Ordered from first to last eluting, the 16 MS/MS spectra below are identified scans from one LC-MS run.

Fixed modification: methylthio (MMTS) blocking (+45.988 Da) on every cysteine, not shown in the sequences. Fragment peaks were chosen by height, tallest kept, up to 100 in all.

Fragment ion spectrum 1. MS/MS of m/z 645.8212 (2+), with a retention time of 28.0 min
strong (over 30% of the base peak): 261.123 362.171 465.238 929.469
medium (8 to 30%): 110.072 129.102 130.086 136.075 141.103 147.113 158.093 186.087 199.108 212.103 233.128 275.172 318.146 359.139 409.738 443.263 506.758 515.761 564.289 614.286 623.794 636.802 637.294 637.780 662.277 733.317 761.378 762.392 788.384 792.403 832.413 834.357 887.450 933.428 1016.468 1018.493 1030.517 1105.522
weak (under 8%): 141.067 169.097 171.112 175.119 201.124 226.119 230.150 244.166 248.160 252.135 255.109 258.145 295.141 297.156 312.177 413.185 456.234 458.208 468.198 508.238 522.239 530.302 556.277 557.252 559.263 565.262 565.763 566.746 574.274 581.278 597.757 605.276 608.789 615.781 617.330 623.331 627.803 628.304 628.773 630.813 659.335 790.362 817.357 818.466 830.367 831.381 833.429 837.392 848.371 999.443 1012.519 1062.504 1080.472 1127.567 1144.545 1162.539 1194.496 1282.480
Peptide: YPTPAGSSSPAQK (very high)
Modifications: none | Calculated monoisotopic mass: 1289.6252 Da | Matched intensity: 50% | Bonds covered: 9 of 12 | From protein: Poly (ADP-ribose) polymerase family, member 9 (Parp9, A0A8I6AD67) | Neutral mass: 1289.628 Da | Order taken from the database: G6-S7, P10-A11
Peak identities: y1-H2O (129.102) | y1-NH3 (130.086) | Y immonium (136.075) | PA-CO internal (141.103) | y1 (147.113) | PA internal (169.097) | PT-CO internal (171.112) | PT internal (199.108) | PAG internal (226.119) | a2 (233.128) | y2-NH3 (258.145) | b2 (261.123) | y2 (275.172) | PAQ internal (297.156) | b3 (362.171) | y4 (443.263) | y10-H2O 2+ (456.234) | y10 2+ (465.238) | y11-H2O 2+ (506.758) | y11 2+ (515.761) | y12 2+ (564.289) | y6 (617.330) | y8 (761.378) | b9-H2O (830.367) | y9 (832.413) | b9 (848.371) | y10 (929.469) | b11 (1016.468) | y11 (1030.517) | y12 (1127.567)

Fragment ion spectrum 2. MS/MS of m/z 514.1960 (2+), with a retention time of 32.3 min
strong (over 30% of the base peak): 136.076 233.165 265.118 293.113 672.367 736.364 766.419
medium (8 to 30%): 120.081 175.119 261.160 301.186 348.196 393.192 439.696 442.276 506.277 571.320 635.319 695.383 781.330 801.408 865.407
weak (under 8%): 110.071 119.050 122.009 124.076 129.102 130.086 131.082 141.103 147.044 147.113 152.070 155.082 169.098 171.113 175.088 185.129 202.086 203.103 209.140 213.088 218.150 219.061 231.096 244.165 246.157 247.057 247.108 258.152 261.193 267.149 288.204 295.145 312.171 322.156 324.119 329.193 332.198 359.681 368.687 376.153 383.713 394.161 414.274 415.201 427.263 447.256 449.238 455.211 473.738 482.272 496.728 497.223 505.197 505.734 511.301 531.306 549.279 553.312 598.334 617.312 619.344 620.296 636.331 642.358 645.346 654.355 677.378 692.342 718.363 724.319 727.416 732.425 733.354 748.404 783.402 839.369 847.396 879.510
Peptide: CPGCQTQAK (high)
Modifications: only the fixed ones | Calculated monoisotopic mass: 1026.3755 Da | Matched intensity: 8% | Bonds covered: 5 of 8 | From protein: PML nuclear body scaffold (Pml, F1M589) | Neutral mass: 1026.377 Da | Order taken from the database: G3-Q5, T6-Q7
Peak identities: a1 (122.009) | y1-H2O (129.102) | y1-NH3 (130.086) | y1 (147.113) | y2 (218.150) | a2 (219.061) | b2 (247.057) | y8 2+ (439.696) | y4 (447.256) | y7 (781.330)

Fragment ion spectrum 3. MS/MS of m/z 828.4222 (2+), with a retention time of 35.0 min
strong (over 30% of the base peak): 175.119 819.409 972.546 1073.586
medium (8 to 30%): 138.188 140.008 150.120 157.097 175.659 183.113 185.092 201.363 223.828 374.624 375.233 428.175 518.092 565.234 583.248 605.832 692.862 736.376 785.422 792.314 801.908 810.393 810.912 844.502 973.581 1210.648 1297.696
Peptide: SPSSSHTQENLITVR (very high)
Modifications: none | Calculated monoisotopic mass: 1654.8275 Da | Matched intensity: 70% | Bonds covered: 9 of 14 | From protein: Interferon regulatory factor 9 (Irf9, A0A8I5ZQE9) | Neutral mass: 1654.830 Da | Order taken from the database: S1-P2, E9-I12, T13-V14
Peak identities: a2 (157.097) | y1 (175.119) | b2 (185.092) | y3 (375.233) | b5-H2O (428.175) | b6-H2O (565.234) | b6 (583.248) | y10 2+ (605.832) | y12 2+ (692.862) | y13 2+ (736.376) | precursor-H2O 2+ (819.409) | y7 (844.502) | y8 (972.546) | y9 (1073.586) | y10 (1210.648) | y11 (1297.696)

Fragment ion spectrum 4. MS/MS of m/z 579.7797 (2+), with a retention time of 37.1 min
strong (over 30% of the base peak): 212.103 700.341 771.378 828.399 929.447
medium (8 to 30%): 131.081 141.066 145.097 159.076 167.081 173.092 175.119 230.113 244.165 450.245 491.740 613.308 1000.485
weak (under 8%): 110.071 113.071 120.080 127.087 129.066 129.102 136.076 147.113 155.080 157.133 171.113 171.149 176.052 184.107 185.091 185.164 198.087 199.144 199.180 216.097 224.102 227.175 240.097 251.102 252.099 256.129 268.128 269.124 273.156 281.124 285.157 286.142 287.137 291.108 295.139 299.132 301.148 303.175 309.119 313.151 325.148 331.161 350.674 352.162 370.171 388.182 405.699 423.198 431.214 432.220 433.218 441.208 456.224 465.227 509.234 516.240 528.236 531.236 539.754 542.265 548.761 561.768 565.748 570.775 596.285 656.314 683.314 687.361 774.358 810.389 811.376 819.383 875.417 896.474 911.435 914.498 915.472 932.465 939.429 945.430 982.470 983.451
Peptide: GTATGASYFQR (very high)
Modifications: none | Calculated monoisotopic mass: 1157.5465 Da | Matched intensity: 78% | Bonds covered: 9 of 10 | Neutral mass: 1157.545 Da | Order taken from the database: G1-T2
Peak identities: F immonium (120.080) | GA internal (129.066) | a2 (131.081) | Y immonium (136.076) | b2-H2O (141.066) | TA-CO internal (145.097) | TA-H2O internal (155.080) | b2 (159.076) | TA internal (173.092) | y1 (175.119) | GAS-H2O internal (198.087) | b3-H2O (212.103) | GAS internal (216.097) | b3 (230.113) | SY internal (251.102) | ATGA internal (301.148) | y2 (303.175) | b4-H2O (313.151) | b4 (331.161) | y5 2+ (350.674) | b5-H2O (370.171) | b5 (388.182) | y7-H2O 2+ (405.699) | y3-NH3 (433.218) | b6-H2O (441.208) | y3 (450.245) | y8-H2O 2+ (456.224) | y8 2+ (465.227) | y9-H2O 2+ (491.740) | b7-H2O (528.236) | y10-H2O 2+ (542.265) | precursor-H2O 2+ (570.775) | y4-NH3 (596.285) | y4 (613.308) | y5-NH3 (683.314) | y5 (700.341) | y6 (771.378) | y7-H2O (810.389) | y7-NH3 (811.376) | y7 (828.399) | y8-H2O (911.435) | y8 (929.447) | y9-H2O (982.470) | y9-NH3 (983.451) | y9 (1000.485)

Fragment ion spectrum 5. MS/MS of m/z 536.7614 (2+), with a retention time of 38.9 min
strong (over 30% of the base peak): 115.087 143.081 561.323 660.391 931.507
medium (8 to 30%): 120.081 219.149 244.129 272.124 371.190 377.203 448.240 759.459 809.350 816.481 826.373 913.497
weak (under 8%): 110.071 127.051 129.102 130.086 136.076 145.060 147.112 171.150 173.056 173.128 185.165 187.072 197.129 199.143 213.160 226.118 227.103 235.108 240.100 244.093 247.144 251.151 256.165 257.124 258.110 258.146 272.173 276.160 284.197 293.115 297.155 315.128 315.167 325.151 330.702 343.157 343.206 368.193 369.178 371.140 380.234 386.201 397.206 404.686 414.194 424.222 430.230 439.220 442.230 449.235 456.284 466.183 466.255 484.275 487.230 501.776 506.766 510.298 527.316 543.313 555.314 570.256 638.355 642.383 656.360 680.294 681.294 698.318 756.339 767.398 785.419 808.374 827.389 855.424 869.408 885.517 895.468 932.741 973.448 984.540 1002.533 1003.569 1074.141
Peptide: VFQQMYEK (high)
Modifications: none | Calculated monoisotopic mass: 1071.5059 Da | Matched intensity: 15% | Bonds covered: 7 of 7 | Neutral mass: 1071.508 Da | Order taken from the database: none
Peak identities: F immonium (120.081) | y1-H2O (129.102) | y1-NH3 (130.086) | Y immonium (136.076) | y1 (147.112) | a2 (219.149) | b2 (247.144) | y2-H2O (258.146) | y2 (276.160) | y6-H2O 2+ (404.686) | y3 (439.220) | y7 2+ (487.230) | y4 (570.256) | y5-H2O (680.294) | y5-NH3 (681.294) | y5 (698.318) | y6-H2O (808.374) | y6-NH3 (809.350) | y6 (826.373) | y7 (973.448)

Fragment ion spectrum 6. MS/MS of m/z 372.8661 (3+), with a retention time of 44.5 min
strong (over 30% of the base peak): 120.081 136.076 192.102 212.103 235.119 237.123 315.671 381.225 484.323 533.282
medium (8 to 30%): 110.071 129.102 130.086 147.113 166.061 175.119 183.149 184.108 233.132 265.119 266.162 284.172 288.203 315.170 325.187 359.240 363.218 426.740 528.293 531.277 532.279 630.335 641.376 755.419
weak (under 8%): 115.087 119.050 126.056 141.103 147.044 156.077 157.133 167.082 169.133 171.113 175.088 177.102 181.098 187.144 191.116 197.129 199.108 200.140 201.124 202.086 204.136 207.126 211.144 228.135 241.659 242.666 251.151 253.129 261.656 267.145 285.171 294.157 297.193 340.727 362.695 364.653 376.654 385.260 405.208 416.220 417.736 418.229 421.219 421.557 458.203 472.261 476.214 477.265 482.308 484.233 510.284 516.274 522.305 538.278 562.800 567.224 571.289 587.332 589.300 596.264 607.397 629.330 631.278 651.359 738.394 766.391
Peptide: YTPNIFPHK (very high)
Modifications: none | Calculated monoisotopic mass: 1115.5764 Da | Matched intensity: 55% | Bonds covered: 8 of 8 | From protein: inorganic diphosphatase (Ppa2, D4A830) | Neutral mass: 1115.576 Da | Order taken from the database: none
Peak identities: H immonium (110.071) | F immonium (120.081) | y1-H2O (129.102) | y1-NH3 (130.086) | Y immonium (136.076) | y1 (147.113) | TP-CO internal (171.113) | TP-H2O internal (181.098) | PN-CO internal (184.108) | y3 2+ (191.116) | TP internal (199.108) | NI-CO internal (200.140) | PH-CO internal (207.126) | PN internal (212.103) | NI internal (228.135) | PH internal (235.119) | a2 (237.123) | b2 (265.119) | y2-H2O (266.162) | y2-NH3 (267.145) | y2 (284.172) | PNI internal (325.187) | y3 (381.225) | y7-NH3 2+ (418.229) | y7 2+ (426.740) | b4-H2O (458.203) | b4 (476.214) | y8 2+ (477.265) | y4-H2O (510.284) | y4 (528.293) | b5-H2O (571.289) | b5 (589.300) | y5 (641.376) | y6-NH3 (738.394) | y6 (755.419)

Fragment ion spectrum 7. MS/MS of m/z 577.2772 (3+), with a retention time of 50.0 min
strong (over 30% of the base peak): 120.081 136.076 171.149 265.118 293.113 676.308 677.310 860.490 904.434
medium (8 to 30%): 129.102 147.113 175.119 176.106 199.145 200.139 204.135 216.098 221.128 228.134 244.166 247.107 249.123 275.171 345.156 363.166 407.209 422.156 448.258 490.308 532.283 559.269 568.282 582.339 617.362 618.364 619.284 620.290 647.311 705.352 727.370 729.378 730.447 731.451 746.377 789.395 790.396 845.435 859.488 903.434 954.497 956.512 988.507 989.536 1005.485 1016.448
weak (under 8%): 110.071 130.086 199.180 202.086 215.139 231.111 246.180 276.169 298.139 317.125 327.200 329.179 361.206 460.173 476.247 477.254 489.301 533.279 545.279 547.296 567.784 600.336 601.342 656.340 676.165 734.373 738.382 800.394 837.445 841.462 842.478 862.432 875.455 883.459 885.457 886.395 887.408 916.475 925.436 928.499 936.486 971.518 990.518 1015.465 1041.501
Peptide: MGQPSDPTAVVDQQTR (high)
Modifications: none | Calculated monoisotopic mass: 1728.8101 Da | Matched intensity: 6% | Bonds covered: 8 of 15 | Neutral mass: 1728.810 Da | Order taken from the database: M1-Q3, P4-T8
Peak identities: y1 (175.119) | y2 (276.169) | b3 (317.125) | y4 (532.283) | y5 (647.311) | y6 (746.377) | y7 (845.435) | y8 (916.475)
Looks chimeric with: FTNIGPDTMR (2+), giving b2 (249.123) | b3 (363.166) | y3 (407.209) | b4 (476.247) | y5 (619.284) | y6 (676.308) | y7 (789.395) | y8 (903.434)

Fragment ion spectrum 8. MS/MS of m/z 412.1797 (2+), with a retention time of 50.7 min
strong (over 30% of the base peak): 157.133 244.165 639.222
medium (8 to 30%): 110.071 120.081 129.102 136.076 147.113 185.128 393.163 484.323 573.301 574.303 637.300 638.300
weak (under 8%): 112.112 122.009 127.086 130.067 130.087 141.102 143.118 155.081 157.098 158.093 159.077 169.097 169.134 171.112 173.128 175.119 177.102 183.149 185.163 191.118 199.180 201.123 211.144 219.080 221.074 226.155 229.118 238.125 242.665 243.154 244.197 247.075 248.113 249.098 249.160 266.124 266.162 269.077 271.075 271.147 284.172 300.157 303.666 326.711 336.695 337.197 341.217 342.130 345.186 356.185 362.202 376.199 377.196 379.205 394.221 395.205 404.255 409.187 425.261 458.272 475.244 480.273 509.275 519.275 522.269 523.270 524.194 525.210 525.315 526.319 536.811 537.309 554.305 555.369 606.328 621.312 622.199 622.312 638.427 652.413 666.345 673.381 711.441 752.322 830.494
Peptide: AIDMCPK (very high)
Modifications: only the fixed ones | Calculated monoisotopic mass: 822.3438 Da | Matched intensity: 42% | Bonds covered: 6 of 6 | From protein: DnaJ homolog subfamily C member 7 (Dnajc7, A0A0G2K435) | Neutral mass: 822.345 Da | Order taken from the database: none
Peak identities: y1-H2O (129.102) | y1-NH3 (130.087) | y1 (147.113) | a2 (157.133) | b2 (185.128) | y2-H2O (226.155) | y2 (244.165) | b3 (300.157) | y3 (393.163) | y4 (524.194) | y5-NH3 (622.199) | y5 (639.222) | y6 (752.322)

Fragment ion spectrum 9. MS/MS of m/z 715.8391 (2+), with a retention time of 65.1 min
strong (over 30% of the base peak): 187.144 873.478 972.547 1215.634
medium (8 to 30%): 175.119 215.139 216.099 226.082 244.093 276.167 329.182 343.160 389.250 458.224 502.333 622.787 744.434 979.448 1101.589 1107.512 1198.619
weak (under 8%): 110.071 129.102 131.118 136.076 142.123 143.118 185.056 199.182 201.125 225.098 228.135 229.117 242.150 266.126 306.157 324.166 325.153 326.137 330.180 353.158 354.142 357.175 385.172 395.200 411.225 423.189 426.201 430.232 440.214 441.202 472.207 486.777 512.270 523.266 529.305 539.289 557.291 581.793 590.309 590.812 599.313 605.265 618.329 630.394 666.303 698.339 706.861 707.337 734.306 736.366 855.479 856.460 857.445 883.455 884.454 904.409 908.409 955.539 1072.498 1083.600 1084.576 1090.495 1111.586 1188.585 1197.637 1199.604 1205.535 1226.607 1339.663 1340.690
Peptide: VSHQAGDCWLIR (high)
Modifications: only the fixed ones | Calculated monoisotopic mass: 1429.6595 Da | Matched intensity: 10% | Bonds covered: 8 of 11 | From protein: Major vault protein (Mvp, Q62667) | Neutral mass: 1429.664 Da | Order taken from the database: C8-I11
Peak identities: H immonium (110.071) | y1 (175.119) | b3-H2O (306.157) | b3 (324.166) | y6 2+ (426.201) | b5 (523.266) | y10 2+ (622.787) | y11 2+ (666.303) | y5 (736.366) | y7 (908.409) | y8 (979.448) | y9-NH3 (1090.495) | y9 (1107.512)

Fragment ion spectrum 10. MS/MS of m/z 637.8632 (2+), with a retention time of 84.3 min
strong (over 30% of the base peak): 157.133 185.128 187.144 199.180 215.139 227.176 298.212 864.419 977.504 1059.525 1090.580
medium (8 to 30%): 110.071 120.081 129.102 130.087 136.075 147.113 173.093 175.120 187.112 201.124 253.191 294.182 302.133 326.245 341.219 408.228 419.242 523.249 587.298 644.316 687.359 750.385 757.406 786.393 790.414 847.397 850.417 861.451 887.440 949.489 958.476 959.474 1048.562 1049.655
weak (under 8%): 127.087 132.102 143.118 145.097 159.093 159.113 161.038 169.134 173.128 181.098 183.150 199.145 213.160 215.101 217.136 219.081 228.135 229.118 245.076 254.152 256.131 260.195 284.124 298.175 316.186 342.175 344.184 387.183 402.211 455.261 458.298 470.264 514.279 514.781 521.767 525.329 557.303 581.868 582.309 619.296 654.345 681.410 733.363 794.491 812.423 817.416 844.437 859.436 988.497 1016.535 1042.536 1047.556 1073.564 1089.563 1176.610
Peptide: ALILNNLDNFK (very high)
Modifications: none | Calculated monoisotopic mass: 1273.7030 Da | Matched intensity: 38% | Bonds covered: 8 of 10 | From protein: Cytochrome P450 7A1 (Cyp7a1, P18125) | Neutral mass: 1273.712 Da | Order taken from the database: A1-L2, N6-L7
Peak identities: F immonium (120.081) | y1-H2O (129.102) | y1-NH3 (130.087) | y1 (147.113) | a2 (157.133) | b2 (185.128) | y2 (294.182) | b3 (298.212) | ILN internal (341.219) | LNN internal (342.175) | y3 (408.228) | ILNN internal (455.261) | y4 (523.249) | y6 (750.385) | y7-NH3 (847.397) | y7 (864.419) | y8 (977.504) | y9-NH3 (1073.564) | y9 (1090.580)
Looks chimeric with: TITATFGYPFR (2+), giving y1 (175.120) | b2 (215.139) | b3 (316.186) | y3 (419.242) | y6 (786.393) | y7 (887.440) | y8 (958.476) | y9 (1059.525)

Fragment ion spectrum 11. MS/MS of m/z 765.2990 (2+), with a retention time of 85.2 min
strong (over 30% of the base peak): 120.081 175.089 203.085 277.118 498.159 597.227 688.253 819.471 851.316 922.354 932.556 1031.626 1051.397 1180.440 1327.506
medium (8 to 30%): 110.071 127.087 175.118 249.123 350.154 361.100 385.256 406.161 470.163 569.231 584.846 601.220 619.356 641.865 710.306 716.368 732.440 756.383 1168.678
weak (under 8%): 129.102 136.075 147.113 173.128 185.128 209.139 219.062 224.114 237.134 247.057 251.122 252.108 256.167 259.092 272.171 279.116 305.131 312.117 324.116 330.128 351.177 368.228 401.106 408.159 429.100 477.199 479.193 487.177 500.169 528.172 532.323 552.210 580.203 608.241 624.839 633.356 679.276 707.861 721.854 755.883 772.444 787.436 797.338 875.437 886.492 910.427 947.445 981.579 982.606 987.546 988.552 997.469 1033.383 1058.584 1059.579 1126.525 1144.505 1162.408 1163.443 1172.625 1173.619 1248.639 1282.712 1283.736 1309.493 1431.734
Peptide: AMFEEAYSNYCR (very high)
Modifications: only the fixed ones | Calculated monoisotopic mass: 1528.5785 Da | Matched intensity: 49% | Bonds covered: 10 of 11 | From protein: Atypical kinase COQ8A, mitochondrial (Coq8a, Q5BJQ0) | Neutral mass: 1528.583 Da | Order taken from the database: A1-M2
Peak identities: F immonium (120.081) | Y immonium (136.075) | a2 (175.089) | y1 (175.118) | b2 (203.085) | FE-CO internal (249.123) | MF-CO internal (251.122) | EE internal (259.092) | FE internal (277.118) | MF internal (279.116) | EEA-H2O internal (312.117) | y2 (324.116) | EEA internal (330.128) | b3 (350.154) | FEE internal (406.161) | MFE internal (408.159) | FEEA internal (477.199) | b4 (479.193) | y3 (487.177) | y4 (601.220) | b5 (608.241) | b6 (679.276) | y5 (688.253) | y6 (851.316) | y7 (922.354) | y8-H2O (1033.383) | y8 (1051.397) | y9 (1180.440) | y10-H2O (1309.493) | y10 (1327.506)

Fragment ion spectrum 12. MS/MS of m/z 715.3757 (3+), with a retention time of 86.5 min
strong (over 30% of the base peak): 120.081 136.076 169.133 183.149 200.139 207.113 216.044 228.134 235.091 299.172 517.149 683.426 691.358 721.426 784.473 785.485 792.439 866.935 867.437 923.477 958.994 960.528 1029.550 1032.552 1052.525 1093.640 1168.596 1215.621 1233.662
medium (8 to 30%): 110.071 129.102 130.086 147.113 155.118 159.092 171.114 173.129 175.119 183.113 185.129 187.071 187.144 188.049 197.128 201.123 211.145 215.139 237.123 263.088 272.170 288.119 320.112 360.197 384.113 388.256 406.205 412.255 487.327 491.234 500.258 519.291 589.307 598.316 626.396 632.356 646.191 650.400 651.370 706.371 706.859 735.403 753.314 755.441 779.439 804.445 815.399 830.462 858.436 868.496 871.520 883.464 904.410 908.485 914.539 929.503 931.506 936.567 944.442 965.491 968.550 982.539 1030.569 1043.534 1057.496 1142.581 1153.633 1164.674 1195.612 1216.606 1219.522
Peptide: NLALCPANHAPLQEAAVIPR (very high)
Modifications: only the fixed ones | Calculated monoisotopic mass: 2143.1030 Da | Matched intensity: 25% | Bonds covered: 11 of 19 | From protein: Junction plakoglobin (Jup, Q6P0K8) | Neutral mass: 2143.105 Da | Order taken from the database: N1-L2, P6-N8, P11-Q13, A15-I18
Peak identities: H immonium (110.071) | y1 (175.119) | a2 (200.139) | b2 (228.134) | y2 (272.170) | b3 (299.172) | b4 (412.255) | PANHA internal (491.234) | y6 (626.396) | y12 2+ (651.370) | y14-NH3 2+ (735.403) | y7 (755.441) | y15 2+ (792.439) | y16 2+ (866.935) | y16 2+ M+1 (867.437) | y17 2+ (923.477) | y18 2+ (958.994) | y10 (1093.640) | y11 (1164.674)
Looks chimeric with: CIGENFAYVQIK (2+), giving y1 (147.113) | b2 (263.088) | b3 (320.112) | y3 (388.256) | y4 (487.327) | y6 (721.426) | y7 (868.496) | y8 (982.539) | y10 (1168.596)

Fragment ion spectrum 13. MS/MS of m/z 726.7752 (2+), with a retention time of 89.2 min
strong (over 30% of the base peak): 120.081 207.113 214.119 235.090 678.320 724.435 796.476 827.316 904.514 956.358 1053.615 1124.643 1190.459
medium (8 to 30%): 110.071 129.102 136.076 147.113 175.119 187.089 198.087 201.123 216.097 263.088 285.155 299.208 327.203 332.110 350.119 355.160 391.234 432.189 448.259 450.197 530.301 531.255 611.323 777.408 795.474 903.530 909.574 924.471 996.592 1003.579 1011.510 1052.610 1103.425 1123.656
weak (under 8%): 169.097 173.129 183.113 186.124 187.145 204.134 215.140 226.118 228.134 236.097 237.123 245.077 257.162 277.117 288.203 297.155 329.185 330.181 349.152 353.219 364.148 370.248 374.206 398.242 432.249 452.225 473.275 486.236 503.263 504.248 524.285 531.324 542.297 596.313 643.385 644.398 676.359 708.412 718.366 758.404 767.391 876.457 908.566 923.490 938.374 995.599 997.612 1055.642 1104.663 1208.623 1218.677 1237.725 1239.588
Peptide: CLSFECPENYR (very high)
Modifications: only the fixed ones | Calculated monoisotopic mass: 1451.5342 Da | Matched intensity: 28% | Bonds covered: 7 of 10 | From protein: Fibulin-1 (Fbln1, D3ZQ25) | Neutral mass: 1451.536 Da | Order taken from the database: C1-L2, P7-E8, N9-Y10
Peak identities: F immonium (120.081) | Y immonium (136.076) | y1 (175.119) | a2 (235.090) | b2-H2O (245.077) | b2 (263.088) | b3-H2O (332.110) | b3 (350.119) | SFE internal (364.148) | y3 (452.225) | y5 (678.320) | y6 (827.316) | y7 (956.358) | y8 (1103.425) | y9 (1190.459)
Looks chimeric with: GGVIAGSLAPPELIR (2+), giving b3 (214.119) | y2 (288.203) | b4 (327.203) | b5 (398.242) | y6 (724.435) | y7 (795.474) | y10 (1052.610)

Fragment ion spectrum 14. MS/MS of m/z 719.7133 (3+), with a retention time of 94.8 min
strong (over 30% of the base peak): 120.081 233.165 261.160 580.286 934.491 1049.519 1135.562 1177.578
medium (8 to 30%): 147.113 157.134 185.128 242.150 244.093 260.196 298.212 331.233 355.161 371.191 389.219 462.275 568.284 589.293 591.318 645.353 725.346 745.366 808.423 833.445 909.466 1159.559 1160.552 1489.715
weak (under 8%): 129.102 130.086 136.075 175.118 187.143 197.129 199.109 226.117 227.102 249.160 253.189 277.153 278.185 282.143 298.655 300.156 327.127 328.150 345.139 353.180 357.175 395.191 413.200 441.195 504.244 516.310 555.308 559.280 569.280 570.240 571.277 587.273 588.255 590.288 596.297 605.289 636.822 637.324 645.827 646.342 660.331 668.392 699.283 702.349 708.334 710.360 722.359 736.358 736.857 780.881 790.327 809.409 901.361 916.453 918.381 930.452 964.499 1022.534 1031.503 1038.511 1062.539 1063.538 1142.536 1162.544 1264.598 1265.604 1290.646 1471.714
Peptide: ALIPTTAPQEPETYEDIIR (very high)
Modifications: none | Calculated monoisotopic mass: 2156.1001 Da | Matched intensity: 26% | Bonds covered: 12 of 18 | Neutral mass: 2156.118 Da | Order taken from the database: A1-L2, P4-T6, P8-Q9, D16-I18
Peak identities: Y immonium (136.075) | a2 (157.134) | y1 (175.118) | b2 (185.128) | PTT-H2O internal (282.143) | b3 (298.212) | PTT internal (300.156) | PET internal (328.150) | PQE internal (355.161) | PTTA internal (371.191) | y4 (516.310) | y9-H2O 2+ (559.280) | y9 2+ (568.284) | y5 (645.353) | b7 (668.392) | y12-H2O 2+ (736.358) | y12-NH3 2+ (736.857) | y12 2+ (745.366) | y13 2+ (780.881) | y6 (808.423) | y7 (909.466) | y16 2+ (930.452) | b10 (1022.534) | y8 (1038.511) | y9 (1135.562) | y10 (1264.598) | y10 M+1 (1265.604) | y12-H2O (1471.714) | y12 (1489.715)

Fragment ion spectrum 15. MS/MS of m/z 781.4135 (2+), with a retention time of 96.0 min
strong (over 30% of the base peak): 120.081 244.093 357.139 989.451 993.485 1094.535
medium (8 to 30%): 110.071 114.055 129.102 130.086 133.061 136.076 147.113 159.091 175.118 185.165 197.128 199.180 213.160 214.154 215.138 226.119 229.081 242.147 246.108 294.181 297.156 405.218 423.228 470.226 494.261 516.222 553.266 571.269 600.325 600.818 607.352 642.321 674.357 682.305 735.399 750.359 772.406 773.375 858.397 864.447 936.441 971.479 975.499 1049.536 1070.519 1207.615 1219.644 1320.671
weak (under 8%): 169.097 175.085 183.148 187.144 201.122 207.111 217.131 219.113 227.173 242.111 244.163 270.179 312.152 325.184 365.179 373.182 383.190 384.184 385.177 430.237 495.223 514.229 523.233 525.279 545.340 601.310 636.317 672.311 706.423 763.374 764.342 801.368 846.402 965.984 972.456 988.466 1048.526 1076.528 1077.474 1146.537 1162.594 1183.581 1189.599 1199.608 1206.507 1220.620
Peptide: QITGLLWNLSSSDK (very high)
Modifications: none | Calculated monoisotopic mass: 1560.8148 Da | Matched intensity: 18% | Bonds covered: 9 of 13 | From protein: Isoform 2 of Plakophilin-2 (Pkp2, F1M7L9-2) | Neutral mass: 1560.812 Da | Order taken from the database: Q1-I2, S10-D13
Peak identities: y1-H2O (129.102) | y1-NH3 (130.086) | y1 (147.113) | W immonium (159.091) | a2 (214.154) | b2 (242.147) | b3-H2O (325.184) | b4-NH3 (383.190) | y5 (523.233) | y11-H2O 2+ (601.310) | y6 (636.317) | y7 (750.359) | precursor-H2O 2+ (772.406) | y8 (936.441) | y9 (1049.536) | y10 (1162.594) | y11 (1219.644) | y12 (1320.671)

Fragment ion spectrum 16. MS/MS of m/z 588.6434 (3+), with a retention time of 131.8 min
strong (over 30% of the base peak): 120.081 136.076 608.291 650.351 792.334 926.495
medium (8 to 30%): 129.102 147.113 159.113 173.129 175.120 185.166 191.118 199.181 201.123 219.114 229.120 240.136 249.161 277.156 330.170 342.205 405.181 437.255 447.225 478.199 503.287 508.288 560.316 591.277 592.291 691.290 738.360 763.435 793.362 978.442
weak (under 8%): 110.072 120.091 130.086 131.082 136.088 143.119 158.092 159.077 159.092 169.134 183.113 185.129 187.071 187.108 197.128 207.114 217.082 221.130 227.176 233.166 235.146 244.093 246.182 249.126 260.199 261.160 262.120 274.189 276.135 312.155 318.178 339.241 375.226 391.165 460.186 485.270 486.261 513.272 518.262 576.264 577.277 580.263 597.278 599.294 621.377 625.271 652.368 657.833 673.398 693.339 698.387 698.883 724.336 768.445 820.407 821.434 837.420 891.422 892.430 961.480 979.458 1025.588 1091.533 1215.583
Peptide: AFLDLLLSVTDEEGNK (very high)
Modifications: none | Calculated monoisotopic mass: 1762.8989 Da | Matched intensity: 35% | Bonds covered: 12 of 15 | From protein: Cytochrome P450 4V2 (Cyp4v2, A2RRT9) | Neutral mass: 1762.908 Da | Order taken from the database: A1-F2, L3-D4
Peak identities: F immonium (120.081) | y1-H2O (129.102) | y1-NH3 (130.086) | y2 2+ (131.082) | y1 (147.113) | a2 (191.118) | b2 (219.114) | y2 (261.160) | y3 (318.178) | LDL internal (342.205) | b4 (447.225) | b5 (560.316) | y5 (576.264) | y12-H2O 2+ (650.351) | b6 (673.398) | y6 (691.290) | y7 (792.334) | y8 (891.422) | y9 (978.442) | y10 (1091.533)
Looks chimeric with: ISFNEFVYIFQEVK (3+), giving b2 (201.123) | y2 (246.182) | y3 (375.226) | y4 (503.287) | b5 (591.277) | y6 (763.435) | b7 (837.420)

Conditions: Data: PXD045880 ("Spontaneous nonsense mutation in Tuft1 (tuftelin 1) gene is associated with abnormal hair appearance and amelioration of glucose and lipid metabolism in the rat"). The material is from Rattus norvegicus. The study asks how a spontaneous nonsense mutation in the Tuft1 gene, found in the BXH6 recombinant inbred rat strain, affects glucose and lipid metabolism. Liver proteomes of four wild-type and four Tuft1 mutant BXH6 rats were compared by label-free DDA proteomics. Liver powder solubilised in 1% SDS, reduced with TCEP, alkylated with MMTS, SP4 cleanup, Lys-C/trypsin digestion, C18 desalting; 50 cm C18 nanoLC, 120 min gradient, Orbitrap Exploris 480 DDA with FAIMS (-40/-60 V). Peptides were generated by digestion with trypsin. Spectra were recorded on Orbitrap Exploris 480 using HCD fragmentation.